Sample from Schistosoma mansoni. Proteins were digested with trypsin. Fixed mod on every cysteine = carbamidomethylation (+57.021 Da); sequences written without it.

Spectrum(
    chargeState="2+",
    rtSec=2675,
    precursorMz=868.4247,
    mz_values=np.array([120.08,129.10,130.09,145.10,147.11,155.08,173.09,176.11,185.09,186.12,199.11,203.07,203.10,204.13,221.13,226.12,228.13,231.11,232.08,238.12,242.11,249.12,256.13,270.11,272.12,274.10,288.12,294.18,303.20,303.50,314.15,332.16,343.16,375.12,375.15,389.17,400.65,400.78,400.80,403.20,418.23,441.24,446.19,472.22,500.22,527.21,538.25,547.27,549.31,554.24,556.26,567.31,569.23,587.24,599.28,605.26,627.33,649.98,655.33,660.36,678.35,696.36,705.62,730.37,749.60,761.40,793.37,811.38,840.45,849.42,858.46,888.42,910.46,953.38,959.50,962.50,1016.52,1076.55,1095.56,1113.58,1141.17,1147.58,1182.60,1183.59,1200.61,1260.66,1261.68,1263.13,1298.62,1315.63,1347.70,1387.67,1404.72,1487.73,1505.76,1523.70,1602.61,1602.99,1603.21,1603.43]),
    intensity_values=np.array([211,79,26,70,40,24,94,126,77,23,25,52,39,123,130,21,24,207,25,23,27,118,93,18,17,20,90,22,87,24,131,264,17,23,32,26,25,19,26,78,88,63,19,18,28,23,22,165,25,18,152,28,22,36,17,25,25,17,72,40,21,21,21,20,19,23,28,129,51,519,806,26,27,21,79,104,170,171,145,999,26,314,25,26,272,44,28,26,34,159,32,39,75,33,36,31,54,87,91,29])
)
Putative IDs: {"FTTADSPGTPTIEDVGK": "99%"}
Modifications: none
Elemental formula: C75H118N18O29
Theoretical neutral mass: 1734.8312 Da
Matched intensity: 67%
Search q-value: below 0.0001
Observed mass: 1734.835 Da
Residues whose order the peaks leave open: F1-T2, T3-A4
Explained peaks:
120.08 imm F
129.10 y1-H2O
130.09 y1-NH3
145.10 int. TA-CO
147.11 y1
155.08 int. PG
173.09 int. TA
185.09 int. SP
186.12 y2-H2O
199.11 int. TP
203.07 int. DS
203.10 int. TT
204.13 y2
221.13 a2
231.11 b2-H2O
238.12 int. PGT-H2O
242.11 int. SPG
249.12 b2
256.13 int. PGT
270.11 int. TAD-H2O
272.12 int. DVG
274.10 int. ADS
288.12 int. TAD
303.20 y3
332.16 b3-H2O
343.16 int. SPGT
375.15 int. TADS
389.17 int. TTAD
403.20 b4-H2O
418.23 y4
441.24 int. PTIE
547.27 y5
556.26 int. PTIED
567.31 int. PGTPTI
605.26 b6-H2O
655.33 int. PTIEDV
660.36 y6
761.40 y7
840.45 y8-H2O
858.46 y8
959.50 y9
1016.52 y10
1095.56 y11-H2O
1113.58 y11
1182.60 y12-H2O
1183.59 y12-NH3
1200.61 y12
1298.62 y13-NH3
1315.63 y13
1487.73 y15